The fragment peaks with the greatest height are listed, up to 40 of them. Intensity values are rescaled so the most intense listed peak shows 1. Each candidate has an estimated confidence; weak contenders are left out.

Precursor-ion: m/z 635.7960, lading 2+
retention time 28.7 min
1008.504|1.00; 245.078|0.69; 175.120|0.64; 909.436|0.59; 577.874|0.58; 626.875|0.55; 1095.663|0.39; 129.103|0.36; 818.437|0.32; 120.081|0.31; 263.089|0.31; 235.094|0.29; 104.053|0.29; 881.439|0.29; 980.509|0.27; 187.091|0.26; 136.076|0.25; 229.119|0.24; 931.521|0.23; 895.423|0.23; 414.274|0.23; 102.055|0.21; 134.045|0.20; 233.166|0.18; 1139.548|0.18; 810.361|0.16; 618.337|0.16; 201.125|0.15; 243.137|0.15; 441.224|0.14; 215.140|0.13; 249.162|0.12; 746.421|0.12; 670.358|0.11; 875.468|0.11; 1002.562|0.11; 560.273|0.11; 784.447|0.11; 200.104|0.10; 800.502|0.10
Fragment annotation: 1008.50 is b8, 245.08 is b2-H2O, 909.44 is b7, 263.09 is b2, 235.09 is a2, 104.05 is immonium M, 881.44 is a7, 980.51 is a8, 136.08 is immonium Y, 895.42 is y7, 102.06 is immonium E, 134.05 is y1, 1139.55 is y9, 810.36 is b6, 560.27 is b9-H2O(2+)
Sequences that fit:
1. MMIDRYVVED (confidence 0.99)
PTMs: none
Calculated monoisotopic mass: 1269.5733 Da
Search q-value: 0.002
Precursor neutral mass: 1269.577 Da
Specificity: one end was not made by the enzyme

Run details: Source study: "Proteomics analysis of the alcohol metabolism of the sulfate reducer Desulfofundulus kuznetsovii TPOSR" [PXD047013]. Taxon: Desulfofundulus sp. TPOSR. Sample conditions: strain: TPOSR (DSM 110707); genome: GCF_011393055.1; material: cells; treatment: lactate (20 mM) as electron donor; time: mid-exponential phase. Peptides were generated by digestion with trypsin. Precursors were fragmented using HCD; instrument: Orbitrap Exploris 480.